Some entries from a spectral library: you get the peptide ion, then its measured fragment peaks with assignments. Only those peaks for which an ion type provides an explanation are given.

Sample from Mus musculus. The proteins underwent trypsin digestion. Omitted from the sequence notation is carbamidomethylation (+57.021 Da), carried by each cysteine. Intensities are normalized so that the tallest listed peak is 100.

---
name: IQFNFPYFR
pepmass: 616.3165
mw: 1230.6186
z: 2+
peakList:
  101.072: 6  # Q immonium
  120.081: 39  # F immonium
  136.075: 17  # Y immonium
  158.092: 5  # y1-NH3
  175.119: 29  # y1
  225.123: 16  # b2-NH3
  242.150: 36  # b2
  261.124: 8  # internal PY
  262.118: 7  # internal FN
  305.160: 4  # y2-NH3
  485.251: 5  # y3
  565.275: 14  # y4-NH3
  582.303: 45  # y4
  712.344: 5  # y5-NH3
  729.370: 18  # y5
  843.417: 33  # y6
  973.458: 4  # y7-NH3
  990.482: 100  # y7
  1101.516: 10  # y8-NH3
Probability: 0.99

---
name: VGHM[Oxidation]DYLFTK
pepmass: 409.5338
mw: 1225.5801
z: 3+
peakList:
  110.071: 51  # H immonium
  120.081: 83  # F immonium
  129.102: 100  # a2
  130.086: 54  # y1-NH3
  136.076: 92  # Y immonium
  147.113: 95  # y1
  230.150: 20  # y2-H2O
  248.160: 84  # y2
  278.612: 12  # b5^2
  294.153: 16  # b3
  395.228: 88  # y3
  457.150: 24  # internal GHM[Oxidation]D
  492.218: 15  # b5-CH4SO
  508.311: 32  # y4
  532.264: 38  # y9-CH4SO^2
  556.216: 28  # b5
  564.260: 27  # y9^2
  655.284: 23  # b6-CH4SO
  719.278: 27  # b6
  869.442: 26  # y7-CH4SO
  933.439: 14  # y7
Probability: 0.99

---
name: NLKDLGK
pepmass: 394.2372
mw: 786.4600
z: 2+
peakList:
  101.108: 3  # K immonium
  129.102: 100  # y1-H2O
  130.086: 30  # y1-NH3
  147.113: 38  # y1
  186.124: 4  # y2-H2O
  200.139: 32  # a2
  204.134: 12  # y2
  228.134: 3  # b2
  317.218: 21  # y3
  337.216: 7  # y6^2
  357.213: 4  # internal LKD
  385.725: 10  # prec-NH3^2
  414.234: 3  # y4-H2O
  432.245: 16  # y4
  454.232: 3  # b4-NH3
  471.256: 8  # b4
  542.331: 4  # y5-H2O
  560.340: 34  # y5
  673.425: 10  # y6
Probability: 0.99

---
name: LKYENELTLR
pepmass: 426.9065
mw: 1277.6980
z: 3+
peakList:
  102.055: 22  # E immonium
  136.076: 34  # Y immonium
  158.092: 6  # y1-NH3
  175.119: 37  # y1
  187.144: 10  # internal LT-CO
  197.127: 3  # internal LT-H2O
  215.139: 9  # internal LT
  226.082: 4  # internal EN-H2O
  242.187: 5  # b2
  244.093: 4  # internal EN
  265.118: 7  # internal YE-CO
  271.176: 5  # y2-NH3
  288.203: 21  # y2
  293.112: 6  # internal YE
  371.237: 2  # y3-H2O
  372.224: 3  # y3-NH3
  389.250: 100  # y3
  405.251: 4  # b3
  407.155: 5  # internal YEN
  484.325: 4  # y4-H2O
  502.334: 40  # y4
  534.293: 5  # b4
  536.197: 4  # internal YENE
  574.803: 2  # y9-NH3^2
  648.334: 3  # b5
  745.416: 3  # y6
  760.352: 5  # b6-NH3
  777.375: 7  # b6
  874.460: 4  # y7
  1037.520: 3  # y8
Probability: 0.98